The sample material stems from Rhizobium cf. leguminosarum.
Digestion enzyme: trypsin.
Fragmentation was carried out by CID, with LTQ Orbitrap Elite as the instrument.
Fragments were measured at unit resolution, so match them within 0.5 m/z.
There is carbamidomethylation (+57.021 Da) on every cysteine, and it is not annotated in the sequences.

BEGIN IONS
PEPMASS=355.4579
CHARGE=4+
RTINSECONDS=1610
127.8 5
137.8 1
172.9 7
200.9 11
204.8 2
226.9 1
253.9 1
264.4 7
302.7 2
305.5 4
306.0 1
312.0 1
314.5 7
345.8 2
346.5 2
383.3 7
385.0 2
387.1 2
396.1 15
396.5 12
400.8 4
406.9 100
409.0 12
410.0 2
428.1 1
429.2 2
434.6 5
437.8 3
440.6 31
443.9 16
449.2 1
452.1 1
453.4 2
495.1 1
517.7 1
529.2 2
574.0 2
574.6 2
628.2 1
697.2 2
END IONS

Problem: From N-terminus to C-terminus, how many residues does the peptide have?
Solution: Length: 13 residues.

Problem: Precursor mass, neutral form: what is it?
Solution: The neutral mass is 1417.802 Da, from (m/z − 1.00728) × 4.

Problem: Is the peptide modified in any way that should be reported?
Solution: None to report.

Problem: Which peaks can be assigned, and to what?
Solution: 409.0: y3, 396.1: y7^2+, 406.9: y11^3+, 200.9: b2, 440.6: y12^3+ or b9-H2O^2+, 410.0: y3 13C

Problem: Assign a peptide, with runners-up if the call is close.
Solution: VTAIKDPATLPHR
Estimated confidence: near certain, 99%
Not ruled out: none in contention

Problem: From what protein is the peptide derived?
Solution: Glyceraldehyde-3-phosphate dehydrogenase (B5P46_16110, A0A4Q1U0G1, Rhizobium leguminosarum), residues 77 to 89; number of other genes with the same peptide: 7.

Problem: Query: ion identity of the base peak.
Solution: The peak at m/z 406.9 comes from y11^3+, that is, the last 11 residues (AIKDPATLPHR), charge 3+.

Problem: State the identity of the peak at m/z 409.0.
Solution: m/z 409.0, ion y3, the last 3 residues (PHR), charge 1+.

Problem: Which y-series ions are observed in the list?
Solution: y3, y7 and y11.